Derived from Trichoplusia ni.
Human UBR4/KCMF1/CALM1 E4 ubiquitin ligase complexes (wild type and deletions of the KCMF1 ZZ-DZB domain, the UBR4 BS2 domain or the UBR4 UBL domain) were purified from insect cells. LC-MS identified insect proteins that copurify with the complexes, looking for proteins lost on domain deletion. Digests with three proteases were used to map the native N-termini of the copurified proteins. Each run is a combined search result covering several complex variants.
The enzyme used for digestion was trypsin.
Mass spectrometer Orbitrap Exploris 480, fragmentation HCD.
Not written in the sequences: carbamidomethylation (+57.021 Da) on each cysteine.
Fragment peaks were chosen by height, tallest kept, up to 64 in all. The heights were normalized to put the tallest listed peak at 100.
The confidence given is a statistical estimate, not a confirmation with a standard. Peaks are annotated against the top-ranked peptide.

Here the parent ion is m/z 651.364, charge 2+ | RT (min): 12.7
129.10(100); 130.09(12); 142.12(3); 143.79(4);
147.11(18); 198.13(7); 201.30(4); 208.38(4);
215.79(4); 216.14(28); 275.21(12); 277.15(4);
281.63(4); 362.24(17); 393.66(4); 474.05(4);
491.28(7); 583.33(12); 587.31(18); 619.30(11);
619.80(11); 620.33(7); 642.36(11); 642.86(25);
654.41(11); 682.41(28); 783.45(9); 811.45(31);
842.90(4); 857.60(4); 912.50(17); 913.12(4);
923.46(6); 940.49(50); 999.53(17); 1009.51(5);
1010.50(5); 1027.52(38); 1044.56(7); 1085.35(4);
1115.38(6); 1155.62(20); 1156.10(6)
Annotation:
| m/z | ion |
|---|---|
| 129.10 | y_1-H2O |
| 130.09 | y_1-NH3 |
| 147.11 | y_1 |
| 198.13 | internal-SK-H2O |
| 216.14 | internal-SK |
| 275.21 | y_2 |
| 362.24 | y_3 |
| 491.28 | y_4 |
| 583.33 | b_6 |
| 620.33 | y_5 |
| 642.36 | p-H2O++ |
| 642.86 | p-NH3++ |
| 654.41 | a_7 |
| 682.41 | b_7 |
| 783.45 | a_8 |
| 811.45 | b_8 |
| 912.50 | a_9 |
| 923.46 | b_9-NH3 |
| 940.49 | b_9 |
| 999.53 | a_10 |
| 1009.51 | b_10-H2O |
| 1010.50 | b_10-NH3 |
| 1027.52 | b_10 |
| 1155.62 | b_11 |
Best match: RVANAAVEESKK
ID confidence: confident
Modified residues: none | Molecular formula: C54H96N18O19 | Cleavages seen: 6 of 11 | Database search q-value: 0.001 | From protein: Perilipin-4-like isoform X1 (LOC113502218, A0A7E5WFK9) | Location: 1019-1030 | Neutral mass: 1300.713 Da | Order taken from the database: R1-A6